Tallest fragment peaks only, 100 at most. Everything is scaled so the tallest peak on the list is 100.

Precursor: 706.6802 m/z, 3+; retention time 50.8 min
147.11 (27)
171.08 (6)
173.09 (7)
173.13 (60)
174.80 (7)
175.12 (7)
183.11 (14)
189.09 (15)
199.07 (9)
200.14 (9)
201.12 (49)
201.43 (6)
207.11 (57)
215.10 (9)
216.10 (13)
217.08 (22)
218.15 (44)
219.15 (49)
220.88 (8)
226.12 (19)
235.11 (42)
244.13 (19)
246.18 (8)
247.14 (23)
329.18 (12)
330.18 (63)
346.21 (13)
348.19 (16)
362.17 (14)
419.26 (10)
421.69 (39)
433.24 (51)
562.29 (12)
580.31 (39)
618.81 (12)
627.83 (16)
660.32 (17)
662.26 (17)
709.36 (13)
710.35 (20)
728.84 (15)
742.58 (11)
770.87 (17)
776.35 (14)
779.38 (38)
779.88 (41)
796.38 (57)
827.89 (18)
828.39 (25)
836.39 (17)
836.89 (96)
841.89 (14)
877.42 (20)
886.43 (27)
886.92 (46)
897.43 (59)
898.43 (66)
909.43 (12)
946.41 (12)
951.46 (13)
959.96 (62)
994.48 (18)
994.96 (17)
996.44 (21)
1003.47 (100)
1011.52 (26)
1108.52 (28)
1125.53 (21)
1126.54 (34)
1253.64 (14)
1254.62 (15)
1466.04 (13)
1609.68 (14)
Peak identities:
y1 147.11
y2 218.15
y3 346.21
y4 433.24
y5 580.31
y6 709.36
y7 796.38
y8 897.43
y10 1125.53
y11 1253.64
y15++ 836.39
b2 201.12
b3 348.19
b5 562.29
b10 1108.52
b16++ 886.92
y2-H2O 200.14
y3-NH3 329.18
y11-NH3++ 618.81
y15-NH3++ 827.89
y16-NH3++ 877.42
b2-H2O 183.11
b3-H2O 330.18
a2 173.13
FVD internal 362.17
y15-NH3++ isotope 828.39
y8 isotope 898.43
Sequences that fit:
* ISFVDTSDKDITSEFSQAK (0.99)
Mass error: +1.1 ppm
Cleavages seen: 15 of 18
From protein: LOW QUALITY PROTEIN: apolipophorins-like (LOC103505251, A0A3Q0IJI9)
Location: 2898-2916
Taxon: Diaphorina citri
Neutral mass: 2117.019 Da
Order not fixed by the main ion series: I1-S2, T6-D8

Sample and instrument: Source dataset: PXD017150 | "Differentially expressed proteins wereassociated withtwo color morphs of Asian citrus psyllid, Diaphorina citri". Species of origin: Diaphorina citri. Proteolysis: trypsin. Acquired on Q Exactive.